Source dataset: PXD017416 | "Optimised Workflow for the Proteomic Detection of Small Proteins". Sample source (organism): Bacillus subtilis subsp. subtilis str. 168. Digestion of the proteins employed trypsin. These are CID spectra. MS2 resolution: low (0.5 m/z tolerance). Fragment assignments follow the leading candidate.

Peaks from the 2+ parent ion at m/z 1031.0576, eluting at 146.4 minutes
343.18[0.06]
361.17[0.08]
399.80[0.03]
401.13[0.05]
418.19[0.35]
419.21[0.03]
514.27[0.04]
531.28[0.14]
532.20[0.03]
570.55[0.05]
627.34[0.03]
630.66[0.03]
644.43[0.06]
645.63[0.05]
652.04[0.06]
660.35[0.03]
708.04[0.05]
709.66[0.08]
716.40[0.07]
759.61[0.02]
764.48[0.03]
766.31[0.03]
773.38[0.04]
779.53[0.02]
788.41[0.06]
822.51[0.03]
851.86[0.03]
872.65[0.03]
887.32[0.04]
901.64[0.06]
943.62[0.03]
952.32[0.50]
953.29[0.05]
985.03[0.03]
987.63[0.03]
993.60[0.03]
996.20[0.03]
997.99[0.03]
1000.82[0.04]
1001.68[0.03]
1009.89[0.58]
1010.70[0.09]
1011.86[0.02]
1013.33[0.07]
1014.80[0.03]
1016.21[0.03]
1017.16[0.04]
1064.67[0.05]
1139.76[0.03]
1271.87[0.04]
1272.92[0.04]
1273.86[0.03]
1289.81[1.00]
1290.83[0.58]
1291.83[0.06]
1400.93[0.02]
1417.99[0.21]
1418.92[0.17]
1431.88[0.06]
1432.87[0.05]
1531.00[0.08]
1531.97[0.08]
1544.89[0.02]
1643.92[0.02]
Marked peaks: y7 759.61, y9 +AY 993.60, y10 +A 1064.67, y12 +PQ 1289.81, y13 +K 1417.99, y13++ 709.66, y14 +L 1531.00, y18++ 952.32, b3 +[+43.0058]-DMA 361.17, b4 +G 418.19, b5 +L 531.28, b6 +L 644.43, b11 1139.76, b13 +YE 1431.88, b14 +L 1544.89, b15 +V 1643.92, y12-H2O 1271.87, y13-NH3 1400.93, b3-H2O 343.18, b4 iso1 419.21, b5 iso1 532.20, y12-H2O iso1 1272.92, y12 iso1 1290.83, y13 iso1 1418.92, b13 iso1 1432.87, y14 iso1 1531.97
Best match: [+43.0058]-DMAGLLKPQAAYELVSALK [moderate]